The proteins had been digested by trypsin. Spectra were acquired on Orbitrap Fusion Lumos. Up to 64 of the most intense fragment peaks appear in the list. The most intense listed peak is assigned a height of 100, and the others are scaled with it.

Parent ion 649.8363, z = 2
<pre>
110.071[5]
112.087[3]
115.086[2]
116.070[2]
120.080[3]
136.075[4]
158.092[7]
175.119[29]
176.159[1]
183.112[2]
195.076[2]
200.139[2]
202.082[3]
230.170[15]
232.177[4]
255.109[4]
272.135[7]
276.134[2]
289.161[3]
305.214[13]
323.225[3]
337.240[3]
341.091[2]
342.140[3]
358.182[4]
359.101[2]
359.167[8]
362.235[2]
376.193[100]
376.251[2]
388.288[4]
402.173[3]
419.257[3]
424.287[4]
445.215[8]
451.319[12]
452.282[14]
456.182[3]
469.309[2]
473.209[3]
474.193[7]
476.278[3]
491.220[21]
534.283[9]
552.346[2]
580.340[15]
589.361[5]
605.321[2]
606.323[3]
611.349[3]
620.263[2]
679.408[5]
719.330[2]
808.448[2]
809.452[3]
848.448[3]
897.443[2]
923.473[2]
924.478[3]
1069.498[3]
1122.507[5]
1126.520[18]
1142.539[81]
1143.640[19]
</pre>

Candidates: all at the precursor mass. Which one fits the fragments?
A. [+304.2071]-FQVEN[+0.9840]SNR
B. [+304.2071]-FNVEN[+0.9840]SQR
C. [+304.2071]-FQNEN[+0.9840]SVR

Answer A: [+304.2071]-FQVEN[+0.9840]SNR. b and y ions matched in the spectrum: 11 for A, 2 for B and 4 for C.

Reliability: 99%
Fragment assignments: 175.119 = y1, 289.161 = y2, 376.193 = y3, 491.220 = y4, 620.263 = y5, 719.330 = y6, 452.282 = b1, 580.340 = b2, 679.408 = b3, 808.448 = b4, 923.473 = b5, 158.092 = y1-NH3, 272.135 = y2-NH3, 358.182 = y3-H2O, 359.167 = y3-NH3, 473.209 = y4-H2O, 474.193 = y4-NH3, 424.287 = a1, 552.346 = a2, 202.082 = int SN, 112.087 = imm R-NH3, 120.080 = imm F, 305.214 = cleaved tag